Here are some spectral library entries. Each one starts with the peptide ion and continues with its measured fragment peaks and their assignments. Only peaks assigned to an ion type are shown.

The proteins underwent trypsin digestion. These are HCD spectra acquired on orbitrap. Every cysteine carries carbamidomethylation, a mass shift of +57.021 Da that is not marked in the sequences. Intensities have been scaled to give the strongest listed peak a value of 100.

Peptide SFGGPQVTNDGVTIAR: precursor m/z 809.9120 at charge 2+
m_z=120.081; i=7.0; ion=F immonium
m_z=155.082; i=4.1; ion=internal-GP
m_z=175.120; i=7.6; ion=y1
m_z=207.113; i=12.7; ion=a2
m_z=226.119; i=31.2; ion=internal-PQ
m_z=235.109; i=6.3; ion=b2
m_z=246.156; i=10.1; ion=y2
m_z=274.120; i=4.1; ion=b3-H2O
m_z=283.141; i=5.7; ion=internal-GPQ
m_z=325.187; i=5.5; ion=internal-PQV
m_z=340.162; i=9.4; ion=internal-GGPQ
m_z=359.238; i=5.7; ion=y3
m_z=460.288; i=11.1; ion=y4
m_z=556.249; i=5.3; ion=b6-H2O
m_z=574.261; i=8.1; ion=b6
m_z=616.375; i=29.3; ion=y6
m_z=627.331; i=12.6; ion=y12-NH3^2+
m_z=635.841; i=35.4; ion=y12^2+
m_z=645.339; i=5.2; ion=a7
m_z=655.316; i=7.5; ion=b7-H2O
m_z=664.355; i=6.4; ion=y13^2+
m_z=673.333; i=11.3; ion=b7
m_z=731.406; i=26.8; ion=y7
m_z=845.445; i=41.2; ion=y8
m_z=929.466; i=7.6; ion=y9-NH3
m_z=946.495; i=100.0; ion=y9
m_z=1045.561; i=43.0; ion=y10
m_z=1173.611; i=12.5; ion=y11
m_z=1270.672; i=11.4; ion=y12
m_z=1384.721; i=8.4; ion=y14
Estimated probability: 0.99

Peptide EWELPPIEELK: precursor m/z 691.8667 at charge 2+
m_z=129.103; i=7.9; ion=y1-H2O
m_z=130.086; i=4.2; ion=y1-NH3
m_z=147.113; i=7.7; ion=y1
m_z=159.092; i=5.3; ion=W immonium
m_z=260.197; i=5.3; ion=y2
m_z=288.134; i=11.2; ion=a2
m_z=298.118; i=31.2; ion=b2-H2O
m_z=316.130; i=10.0; ion=b2
m_z=413.240; i=12.5; ion=y7^2+
m_z=427.162; i=19.1; ion=b3-H2O
m_z=437.239; i=3.8; ion=internal-ELPP
m_z=445.171; i=14.4; ion=b3
m_z=518.284; i=3.6; ion=y4
m_z=679.370; i=5.1; ion=internal-PPIEEL
m_z=728.415; i=6.7; ion=y6
m_z=825.471; i=100.0; ion=y7
m_z=938.549; i=10.1; ion=y8
m_z=1067.602; i=10.7; ion=y9
Estimated probability: 0.99

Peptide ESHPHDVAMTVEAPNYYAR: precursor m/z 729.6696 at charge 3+
m_z=102.055; i=10.6; ion=a1
m_z=104.053; i=26.0; ion=M immonium
m_z=110.071; i=22.4; ion=H immonium
m_z=136.075; i=18.1; ion=Y immonium
m_z=173.128; i=19.7; ion=internal-TV-CO
m_z=175.120; i=14.2; ion=y1
m_z=201.123; i=14.4; ion=internal-TV
m_z=212.102; i=16.5; ion=internal-PN
m_z=229.116; i=10.3; ion=internal-VE
m_z=336.129; i=8.1; ion=b3-H2O
m_z=343.135; i=8.0; ion=b6-H2O^2+
m_z=354.139; i=9.4; ion=b3
m_z=392.190; i=20.8; ion=y6^2+
m_z=401.677; i=12.6; ion=b7^2+
m_z=409.218; i=8.4; ion=y3
m_z=428.190; i=9.9; ion=b8-H2O^2+
m_z=437.195; i=34.0; ion=b8^2+
m_z=502.717; i=10.7; ion=b9^2+
m_z=544.234; i=40.0; ion=b10-H2O^2+
m_z=553.238; i=21.8; ion=b10^2+
m_z=572.281; i=18.9; ion=y4
m_z=593.767; i=8.1; ion=b11-H2O^2+
m_z=686.326; i=15.8; ion=y5
m_z=703.273; i=10.1; ion=b6
m_z=766.356; i=7.9; ion=y6-NH3
m_z=783.376; i=100.0; ion=y6
m_z=802.346; i=16.3; ion=b7
m_z=854.413; i=46.4; ion=y7
m_z=873.381; i=33.6; ion=b8
m_z=983.455; i=61.0; ion=y8
m_z=1004.422; i=15.7; ion=b9
m_z=1082.526; i=14.1; ion=y9
m_z=1087.458; i=22.7; ion=b10-H2O
m_z=1105.470; i=9.3; ion=b10
m_z=1183.569; i=10.5; ion=y10
Estimated probability: 0.99

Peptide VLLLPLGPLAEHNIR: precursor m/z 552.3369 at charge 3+
m_z=155.082; i=7.5; ion=internal-GP
m_z=183.149; i=34.7; ion=internal-LP-CO
m_z=185.165; i=46.8; ion=a2
m_z=199.181; i=12.8; ion=internal-LL-CO
m_z=211.145; i=15.9; ion=internal-LP
m_z=213.160; i=84.7; ion=b2
m_z=227.176; i=13.5; ion=internal-LL
m_z=268.166; i=15.8; ion=internal-PLG
m_z=326.243; i=38.4; ion=b3
m_z=402.245; i=5.9; ion=y3
m_z=475.263; i=14.1; ion=y8^2+
m_z=503.775; i=55.7; ion=y9^2+
m_z=539.302; i=12.2; ion=y4
m_z=560.318; i=23.6; ion=y10^2+
m_z=608.843; i=100.0; ion=y11^2+
m_z=665.388; i=18.3; ion=y12^2+
m_z=668.354; i=11.0; ion=y5
m_z=739.388; i=18.0; ion=y6
m_z=949.519; i=19.1; ion=y8
m_z=1006.538; i=52.2; ion=y9
m_z=1119.631; i=12.5; ion=y10
m_z=1216.665; i=8.9; ion=y11
Estimated probability: 0.99

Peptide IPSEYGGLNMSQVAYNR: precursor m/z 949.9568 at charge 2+
m_z=136.075; i=11.7; ion=Y immonium
m_z=167.081; i=12.1; ion=internal-PS-H2O
m_z=175.119; i=37.0; ion=y1
m_z=183.149; i=20.3; ion=a2
m_z=185.091; i=43.9; ion=internal-PS
m_z=211.144; i=10.8; ion=b2
m_z=280.165; i=20.2; ion=b3-H2O
m_z=289.160; i=11.9; ion=y2
m_z=296.123; i=36.3; ion=internal-PSE-H2O
m_z=298.176; i=43.2; ion=b3
m_z=314.135; i=53.3; ion=internal-PSE
m_z=427.217; i=17.2; ion=b4
m_z=452.221; i=12.3; ion=y3
m_z=477.196; i=17.4; ion=internal-PSEY
m_z=523.261; i=41.2; ion=y4
m_z=562.286; i=16.0; ion=a5
m_z=590.283; i=14.2; ion=b5
m_z=622.326; i=33.5; ion=y5
m_z=837.415; i=42.6; ion=y7
m_z=893.407; i=37.3; ion=y16^2+
m_z=968.444; i=20.5; ion=y8
m_z=1082.512; i=68.7; ion=y9
m_z=1252.596; i=67.4; ion=y11
m_z=1309.639; i=100.0; ion=y12
m_z=1472.681; i=81.9; ion=y13
m_z=1688.776; i=64.7; ion=y15
Estimated probability: 0.99